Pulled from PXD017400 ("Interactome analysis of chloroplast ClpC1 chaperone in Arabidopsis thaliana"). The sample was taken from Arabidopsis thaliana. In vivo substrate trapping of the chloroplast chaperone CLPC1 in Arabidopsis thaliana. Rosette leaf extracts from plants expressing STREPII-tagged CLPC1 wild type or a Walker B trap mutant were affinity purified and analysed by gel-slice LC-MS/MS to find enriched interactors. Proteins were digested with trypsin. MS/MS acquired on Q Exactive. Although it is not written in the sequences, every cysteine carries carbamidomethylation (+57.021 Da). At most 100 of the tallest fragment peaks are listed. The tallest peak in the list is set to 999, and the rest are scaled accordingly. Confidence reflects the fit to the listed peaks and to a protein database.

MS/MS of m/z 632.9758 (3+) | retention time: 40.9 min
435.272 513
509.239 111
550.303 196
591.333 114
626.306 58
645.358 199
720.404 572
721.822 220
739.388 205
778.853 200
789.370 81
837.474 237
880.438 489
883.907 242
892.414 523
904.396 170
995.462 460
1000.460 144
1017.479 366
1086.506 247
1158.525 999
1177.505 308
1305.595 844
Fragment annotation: 435.272 -> y3, 550.303 -> y4, 720.404 -> y6, 880.438 -> y7, 995.462 -> y8, 1158.525 -> y9, 1305.595 -> y10, 778.853 -> y12²⁺, 892.414 -> y14²⁺, 739.388 -> b6, 1017.479 -> b8, 509.239 -> b8²⁺, 1177.505 -> b9, 883.907 -> y14-NH3²⁺, 1000.460 -> b8-NH3
Leading candidate: ININHFYDCLGDFIR
Match probability: 99%
Formula: C86H125N23O24S; Mass error: +3.5 ppm; Observed mass: 1895.906 Da